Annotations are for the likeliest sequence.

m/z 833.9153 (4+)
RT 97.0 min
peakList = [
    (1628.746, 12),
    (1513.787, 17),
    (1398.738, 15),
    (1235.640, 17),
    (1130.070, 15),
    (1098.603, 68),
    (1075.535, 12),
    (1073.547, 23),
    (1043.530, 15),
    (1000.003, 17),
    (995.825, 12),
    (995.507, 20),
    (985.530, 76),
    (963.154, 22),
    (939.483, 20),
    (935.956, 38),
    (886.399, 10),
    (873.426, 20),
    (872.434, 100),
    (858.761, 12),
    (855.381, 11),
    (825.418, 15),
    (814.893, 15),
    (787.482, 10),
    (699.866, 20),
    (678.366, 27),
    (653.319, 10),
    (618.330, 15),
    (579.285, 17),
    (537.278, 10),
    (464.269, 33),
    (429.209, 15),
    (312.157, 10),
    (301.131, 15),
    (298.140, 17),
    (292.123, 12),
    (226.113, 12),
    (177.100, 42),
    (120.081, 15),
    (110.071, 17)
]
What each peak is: 464.269 -> y4, 579.285 -> y5, 678.366 -> y6, 872.434 -> y8, 985.530 -> y9, 1098.603 -> y10, 1235.640 -> y11, 618.330 -> y11²⁺, 1398.738 -> y12, 699.866 -> y12²⁺, 814.893 -> y14²⁺, 935.956 -> y16²⁺, 1000.003 -> y17²⁺, 1073.547 -> y18²⁺, 1130.070 -> y19²⁺, 858.761 -> y22³⁺, 939.483 -> y24³⁺, 963.154 -> y25³⁺, 995.507 -> y26³⁺, 1043.530 -> y28³⁺, 177.100 -> a2, 298.140 -> internal PAE, 301.131 -> internal YH, 429.209 -> internal LSNN, 110.071 -> immonium H, 120.081 -> immonium F
First choice: GFSGPAELSNNIFKELDDYHLLGHVDAAFR
Match confidence: near certain
PTMs: none | Molecular formula: C151H222N40O46 | Precursor error: +1.8 ppm | Bonds covered: 18 of 29 | Observed mass: 3331.632 Da | Order not fixed by the main ion series: G1-F2, S3-G4, E7-L8, S9-N11, E15-L16, G23-H24, A27-R30

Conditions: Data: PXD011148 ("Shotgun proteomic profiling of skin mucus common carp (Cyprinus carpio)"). Sampled organism(s): Cyprinus carpio. Recorded for this sample: material: skin mucus; treatment: Ichthyophthirius multifiliis exposure by cohabitation; time: 9 days post-exposure; group: exposed 9 days. Digestion was done with trypsin. The mass spectrometer was TripleTOF 5600.